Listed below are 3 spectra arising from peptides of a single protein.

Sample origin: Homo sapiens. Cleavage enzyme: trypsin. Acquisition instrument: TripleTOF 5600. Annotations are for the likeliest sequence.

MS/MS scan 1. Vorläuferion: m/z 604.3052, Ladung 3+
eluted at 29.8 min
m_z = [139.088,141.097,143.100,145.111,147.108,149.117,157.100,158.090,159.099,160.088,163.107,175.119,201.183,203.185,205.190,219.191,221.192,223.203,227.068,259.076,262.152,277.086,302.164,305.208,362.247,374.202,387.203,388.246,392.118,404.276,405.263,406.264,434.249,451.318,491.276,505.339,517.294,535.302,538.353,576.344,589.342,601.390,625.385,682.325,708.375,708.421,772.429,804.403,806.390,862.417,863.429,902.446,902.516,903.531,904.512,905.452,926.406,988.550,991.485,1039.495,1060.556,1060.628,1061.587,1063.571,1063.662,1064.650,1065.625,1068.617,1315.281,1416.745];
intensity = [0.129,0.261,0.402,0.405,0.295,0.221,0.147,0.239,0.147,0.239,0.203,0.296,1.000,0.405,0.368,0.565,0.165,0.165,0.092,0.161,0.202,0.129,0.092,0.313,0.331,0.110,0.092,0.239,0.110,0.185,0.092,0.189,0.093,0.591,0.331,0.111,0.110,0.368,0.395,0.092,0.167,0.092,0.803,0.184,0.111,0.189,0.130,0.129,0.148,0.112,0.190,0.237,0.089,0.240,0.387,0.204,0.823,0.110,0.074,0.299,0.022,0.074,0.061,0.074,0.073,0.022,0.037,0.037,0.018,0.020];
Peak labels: 451.318 -> y1 +K[iTRAQ8plex], 538.353 -> y2 +S, 625.385 -> y3 +S, 772.429 -> y4 +M[Oxidation], 406.264 -> b1 +[iTRAQ8plex]-T, 535.302 -> b2 +E, 926.406 -> b5 +M[Oxidation]ED, 1039.495 -> b6 +L, 708.421 -> y4-CH4SO, 434.249 -> y5-H2O 2+, 517.294 -> b2-H2O, 862.417 -> b5-CH4SO
Top candidate: [iTRAQ8plex]-TEM[Oxidation]EDLM[Oxidation]SSK[iTRAQ8plex], 99%

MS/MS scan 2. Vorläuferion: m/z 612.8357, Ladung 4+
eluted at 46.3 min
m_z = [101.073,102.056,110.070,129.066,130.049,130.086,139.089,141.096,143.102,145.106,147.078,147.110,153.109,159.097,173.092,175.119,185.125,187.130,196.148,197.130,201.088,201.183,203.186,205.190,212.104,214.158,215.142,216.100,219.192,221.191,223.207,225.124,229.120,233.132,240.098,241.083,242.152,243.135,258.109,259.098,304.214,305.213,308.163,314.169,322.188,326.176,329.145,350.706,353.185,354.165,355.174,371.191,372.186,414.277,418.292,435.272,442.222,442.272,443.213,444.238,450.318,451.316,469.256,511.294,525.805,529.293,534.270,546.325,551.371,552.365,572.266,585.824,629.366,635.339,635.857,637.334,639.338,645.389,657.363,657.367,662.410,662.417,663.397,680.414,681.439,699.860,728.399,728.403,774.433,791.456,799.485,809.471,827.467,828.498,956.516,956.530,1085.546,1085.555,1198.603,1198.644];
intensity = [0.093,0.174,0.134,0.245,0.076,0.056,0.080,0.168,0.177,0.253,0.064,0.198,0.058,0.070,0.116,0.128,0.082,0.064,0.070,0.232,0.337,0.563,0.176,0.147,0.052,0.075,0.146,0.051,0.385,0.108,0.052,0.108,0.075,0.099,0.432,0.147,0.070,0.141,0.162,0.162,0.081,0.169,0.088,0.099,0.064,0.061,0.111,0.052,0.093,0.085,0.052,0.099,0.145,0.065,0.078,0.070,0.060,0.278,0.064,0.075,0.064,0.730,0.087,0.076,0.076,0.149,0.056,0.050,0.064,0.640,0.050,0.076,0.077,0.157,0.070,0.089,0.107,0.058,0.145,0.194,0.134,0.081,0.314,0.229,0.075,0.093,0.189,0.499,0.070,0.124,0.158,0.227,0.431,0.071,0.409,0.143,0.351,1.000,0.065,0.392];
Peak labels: 451.316 -> y1 +K[iTRAQ8plex], 552.365 -> y2 +T, 680.414 -> y3 +Q, 809.471 -> y4 +E, 525.805 -> y6 2+ +QL, 442.272 -> b1 +[iTRAQ8plex]-H, 657.363 -> b3 +SQ, 728.399 -> b4 +A, 827.467 -> b5 +V, 956.516 -> b6 +E, 1085.555 -> b7 +E, 1198.644 -> b8 +L, 635.339 -> b9 2+ +A, 699.860 -> b10 2+ +E, 662.417 -> y3-H2O, 663.397 -> y3-NH3, 791.456 -> y4-H2O, 511.294 -> b2-H2O, 534.270 -> b7-H2O 2+, 414.277 -> a1, 629.366 -> a3, 314.169 -> ELA internal, 329.145 -> AEQ internal, 371.191 -> EQL internal, 443.213 -> EELA internal, 102.056 -> Imm-E, 110.070 -> Imm-H, 305.213 -> intact tag
Top candidate: [iTRAQ8plex]-HSQAVEELAEQLEQTK[iTRAQ8plex], 99%

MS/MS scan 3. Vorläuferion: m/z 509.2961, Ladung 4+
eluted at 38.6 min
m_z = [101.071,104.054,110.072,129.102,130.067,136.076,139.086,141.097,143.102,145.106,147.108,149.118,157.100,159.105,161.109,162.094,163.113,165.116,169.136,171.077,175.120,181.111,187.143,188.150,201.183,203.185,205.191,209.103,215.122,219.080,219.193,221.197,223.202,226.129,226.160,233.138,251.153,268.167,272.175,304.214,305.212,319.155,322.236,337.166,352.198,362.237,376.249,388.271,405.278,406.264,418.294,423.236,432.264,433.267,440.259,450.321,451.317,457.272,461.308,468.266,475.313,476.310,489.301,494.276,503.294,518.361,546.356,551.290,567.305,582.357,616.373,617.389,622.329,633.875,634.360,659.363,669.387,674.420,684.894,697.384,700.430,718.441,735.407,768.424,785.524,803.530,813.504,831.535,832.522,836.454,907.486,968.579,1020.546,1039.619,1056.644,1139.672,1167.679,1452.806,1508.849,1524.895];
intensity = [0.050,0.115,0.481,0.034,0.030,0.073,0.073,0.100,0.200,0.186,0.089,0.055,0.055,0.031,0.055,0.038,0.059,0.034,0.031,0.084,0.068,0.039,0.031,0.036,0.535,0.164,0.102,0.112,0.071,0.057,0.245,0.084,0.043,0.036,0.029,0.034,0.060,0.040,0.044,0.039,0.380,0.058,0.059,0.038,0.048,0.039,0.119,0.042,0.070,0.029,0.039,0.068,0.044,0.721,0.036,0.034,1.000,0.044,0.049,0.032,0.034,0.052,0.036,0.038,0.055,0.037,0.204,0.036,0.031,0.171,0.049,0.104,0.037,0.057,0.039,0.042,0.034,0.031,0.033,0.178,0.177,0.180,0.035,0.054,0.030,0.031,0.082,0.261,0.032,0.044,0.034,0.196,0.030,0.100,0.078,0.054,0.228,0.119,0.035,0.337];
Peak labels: 451.317 -> y1 +K[iTRAQ8plex], 226.160 -> y1 2+, 582.357 -> y2 +M, 697.384 -> y3 +D, 768.424 -> y4 +A, 433.267 -> b1 +[iTRAQ8plex]-Q, 546.356 -> b2 +I, 617.389 -> b3 +A, 718.441 -> b4 +T, 831.535 -> b5 +L, 968.579 -> b6 +H, 1039.619 -> b7 +A, 1167.679 -> b8 +Q, 633.875 -> b9 2+ +V, 669.387 -> b10 2+ +A, 1452.806 -> b11 +D, 700.430 -> b4-H2O, 813.504 -> b5-H2O, 405.278 -> a1, 518.361 -> a2, 803.530 -> a5, 209.103 -> HA internal, 352.198 -> TLH internal, 423.236 -> ATLH internal, 101.071 -> Imm-Q, 104.054 -> Imm-M, 110.072 -> Imm-H, 305.212 -> intact tag
Top candidate: [iTRAQ8plex]-QIATLHAQVADMK[iTRAQ8plex], 99%

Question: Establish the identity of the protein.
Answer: Myosin-9 (MYH9, P35579).